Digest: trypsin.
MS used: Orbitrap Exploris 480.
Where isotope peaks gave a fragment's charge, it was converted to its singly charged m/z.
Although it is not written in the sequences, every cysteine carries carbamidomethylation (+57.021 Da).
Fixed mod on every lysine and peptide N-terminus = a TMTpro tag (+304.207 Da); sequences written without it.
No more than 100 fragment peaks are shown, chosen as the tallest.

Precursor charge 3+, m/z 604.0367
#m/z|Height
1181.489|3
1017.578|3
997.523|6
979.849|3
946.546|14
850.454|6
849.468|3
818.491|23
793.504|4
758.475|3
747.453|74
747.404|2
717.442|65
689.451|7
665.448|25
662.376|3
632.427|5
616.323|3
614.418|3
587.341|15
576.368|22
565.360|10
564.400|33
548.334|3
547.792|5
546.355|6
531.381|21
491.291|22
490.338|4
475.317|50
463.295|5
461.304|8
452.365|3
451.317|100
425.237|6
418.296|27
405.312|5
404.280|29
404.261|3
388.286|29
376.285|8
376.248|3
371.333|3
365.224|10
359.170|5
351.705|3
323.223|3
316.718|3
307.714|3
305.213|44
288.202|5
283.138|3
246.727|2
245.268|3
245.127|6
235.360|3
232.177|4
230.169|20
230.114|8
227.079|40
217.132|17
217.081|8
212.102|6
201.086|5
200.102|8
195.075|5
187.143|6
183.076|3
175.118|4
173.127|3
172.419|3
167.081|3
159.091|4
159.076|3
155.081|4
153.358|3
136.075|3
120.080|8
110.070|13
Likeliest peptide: LLTDAQAQTIK
Conf.: confident
Calculated mass: 1809.0857 Da; Matched intensity: 40%; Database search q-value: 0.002; Observed mass: 1809.088 Da; Peptide ends: one end was not made by the enzyme; Order not fixed by the main ion series: none
Fragment annotation: 305.21 [whole tag], 418.30 [b1], 451.32 [y1], 531.38 [b2], 564.40 [y2], 614.42 [b3-H2O], 632.43 [b3], 665.45 [y3], 747.45 [b4], 793.50 [y4], 818.49 [b5], 946.55 [b6], 1017.58 [b7]